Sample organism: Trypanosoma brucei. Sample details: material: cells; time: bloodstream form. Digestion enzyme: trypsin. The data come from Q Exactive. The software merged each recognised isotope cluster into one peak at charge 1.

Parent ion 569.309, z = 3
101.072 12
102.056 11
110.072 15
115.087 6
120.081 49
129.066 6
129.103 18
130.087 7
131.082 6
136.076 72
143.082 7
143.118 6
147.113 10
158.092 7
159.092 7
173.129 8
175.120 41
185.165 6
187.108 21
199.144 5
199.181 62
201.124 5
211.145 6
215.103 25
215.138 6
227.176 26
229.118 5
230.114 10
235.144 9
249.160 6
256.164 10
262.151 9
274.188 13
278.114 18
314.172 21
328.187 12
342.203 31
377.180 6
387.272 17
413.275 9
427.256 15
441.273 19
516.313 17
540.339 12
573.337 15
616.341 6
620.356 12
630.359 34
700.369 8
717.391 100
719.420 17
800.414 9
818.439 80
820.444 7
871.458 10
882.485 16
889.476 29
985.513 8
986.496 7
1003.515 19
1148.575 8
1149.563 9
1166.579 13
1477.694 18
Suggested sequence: ILDVVYNATSNELVR
Reliability: near certain
Modifications: none; Theoretical neutral mass: 1704.9046 Da; Matched intensity: 72%; Observed mass: 1704.905 Da
Fragment ions:
m/z 175.120: y(1)
m/z 274.188: y(2)
m/z 387.272: y(3)
m/z 516.313: y(4)
m/z 630.359: y(5)
m/z 717.391: y(6)
m/z 818.439: y(7)
m/z 889.476: y(8)
m/z 1003.515: y(9)
m/z 1166.579: y(10)
m/z 227.176: b(2)
m/z 342.203: b(3)
m/z 441.273: b(4)
m/z 540.339: b(5)
m/z 158.092: y(1)-NH3
m/z 700.369: y(6)-NH3
m/z 985.513: y(9)-H2O
m/z 986.496: y(9)-NH3
m/z 1148.575: y(10)-H2O
m/z 1149.563: y(10)-NH3
m/z 800.414: b(7)-NH3
m/z 871.458: b(8)-NH3
m/z 199.181: a(2)
m/z 413.275: a(4)
m/z 187.108: DV-CO internal
m/z 199.144: VV internal
m/z 201.124: LD-CO internal
m/z 215.103: DV internal
m/z 229.118: LD internal
m/z 278.114: YN internal
m/z 314.172: DVV internal
m/z 328.187: LDV internal
m/z 377.180: VYN internal
m/z 427.256: LDVV internal
m/z 102.056: immonium E
m/z 136.076: immonium Y